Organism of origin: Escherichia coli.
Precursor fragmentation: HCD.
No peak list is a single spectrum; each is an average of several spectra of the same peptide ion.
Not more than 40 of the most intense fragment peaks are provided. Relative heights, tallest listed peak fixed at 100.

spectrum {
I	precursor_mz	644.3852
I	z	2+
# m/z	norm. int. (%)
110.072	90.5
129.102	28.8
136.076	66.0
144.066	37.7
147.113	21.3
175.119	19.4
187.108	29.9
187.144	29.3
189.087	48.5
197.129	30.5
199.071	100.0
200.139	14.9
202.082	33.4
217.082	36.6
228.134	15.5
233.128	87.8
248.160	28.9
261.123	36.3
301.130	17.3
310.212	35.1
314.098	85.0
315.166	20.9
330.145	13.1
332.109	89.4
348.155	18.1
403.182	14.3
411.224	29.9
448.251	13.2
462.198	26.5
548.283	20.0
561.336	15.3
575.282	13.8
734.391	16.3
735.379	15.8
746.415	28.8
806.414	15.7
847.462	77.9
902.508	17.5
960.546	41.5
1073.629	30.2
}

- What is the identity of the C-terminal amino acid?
  R = arginine.

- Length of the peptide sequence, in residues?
  12 residues long.

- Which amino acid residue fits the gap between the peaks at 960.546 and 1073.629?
  Peak-to-peak difference 113.083; matches leucine or isoleucine (L/I), residue mass 113.084.

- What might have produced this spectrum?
  ITLLTNALTATR
Match probability: 0.99

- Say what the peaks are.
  {"175.119": "y1+", "187.144": "a2+", "197.129": "b2-H2O+", "310.212": "b3-H2O+", "448.251": "y4+", "561.336": "y5+", "746.415": "y7+", "847.462": "y8+", "960.546": "y9+", "1073.629": "y10+"}

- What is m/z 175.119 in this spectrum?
  m/z 175.119 is y1+: the last residue (R), charge 1+.

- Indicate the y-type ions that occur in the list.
  y1, y4, y5, y7, y8, y9 and y10.